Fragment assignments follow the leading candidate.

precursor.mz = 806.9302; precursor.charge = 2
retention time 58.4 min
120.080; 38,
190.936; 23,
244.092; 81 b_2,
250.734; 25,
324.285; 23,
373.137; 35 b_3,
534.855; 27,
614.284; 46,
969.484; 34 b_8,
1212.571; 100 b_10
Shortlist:
#1 NEELIRVDQDVLGL: fair, 80%

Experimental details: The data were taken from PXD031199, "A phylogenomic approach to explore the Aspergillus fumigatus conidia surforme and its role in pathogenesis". Conditions of this sample: material: conidial surface peptides (trypsin shaving); medium: potato dextrose agar. Proteins were digested with trypsin. The experiment used Q Exactive HF as its mass spectrometer.